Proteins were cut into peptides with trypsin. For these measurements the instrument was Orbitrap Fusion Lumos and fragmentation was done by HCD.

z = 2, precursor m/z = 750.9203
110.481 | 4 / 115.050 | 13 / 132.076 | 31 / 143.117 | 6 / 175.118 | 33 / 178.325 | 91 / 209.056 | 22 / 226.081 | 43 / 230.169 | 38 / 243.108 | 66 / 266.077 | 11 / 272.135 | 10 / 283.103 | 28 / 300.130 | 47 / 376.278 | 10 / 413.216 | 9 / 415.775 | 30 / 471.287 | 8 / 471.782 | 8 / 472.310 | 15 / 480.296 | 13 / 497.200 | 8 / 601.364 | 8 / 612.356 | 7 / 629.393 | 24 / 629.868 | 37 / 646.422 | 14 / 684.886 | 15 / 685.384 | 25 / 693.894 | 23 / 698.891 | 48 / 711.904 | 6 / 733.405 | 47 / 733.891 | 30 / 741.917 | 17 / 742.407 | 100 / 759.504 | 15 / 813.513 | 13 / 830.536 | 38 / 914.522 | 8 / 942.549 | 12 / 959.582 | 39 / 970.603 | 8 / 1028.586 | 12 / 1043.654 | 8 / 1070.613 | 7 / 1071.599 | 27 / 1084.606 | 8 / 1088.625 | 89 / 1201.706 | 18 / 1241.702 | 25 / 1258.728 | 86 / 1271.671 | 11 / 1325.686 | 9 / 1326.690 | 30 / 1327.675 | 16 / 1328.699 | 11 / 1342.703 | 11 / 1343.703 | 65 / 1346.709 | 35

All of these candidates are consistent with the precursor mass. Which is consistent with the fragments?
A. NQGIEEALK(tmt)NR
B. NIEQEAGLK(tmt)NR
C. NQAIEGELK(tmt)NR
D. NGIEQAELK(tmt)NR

A, that is, NQGIEEALK(tmt)NR. The b and y ion matches total 16 for A, 4 for B, 7 for C and 6 for D.

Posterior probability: 0.99
Peaks accounted for:
y1 175.12
y3 646.42
y4 759.50
y5 830.54
y5(2+) 415.78
y6 959.58
y6(2+) 480.30
y7 1088.63
y8 1201.71
y8(2+) 601.36
y9 1258.73
y9(2+) 629.87
y10(2+) 693.89
b2 243.11
b3 300.13
b4 413.22
y3-NH3 629.39
y5-NH3 813.51
y6-NH3 942.55
y6-H2O(2+) 471.29
y6-NH3(2+) 471.78
y7-H2O 1070.61
y7-NH3 1071.60
y9-NH3 1241.70
y10-H2O(2+) 684.89
y10-NH3(2+) 685.38
b2-NH3 226.08
b3-NH3 283.10
a3 272.14
prec-H2O(2+) 741.92
prec-NH3(2+) 742.41
int. K(tmt)N 472.31
whole tag 230.17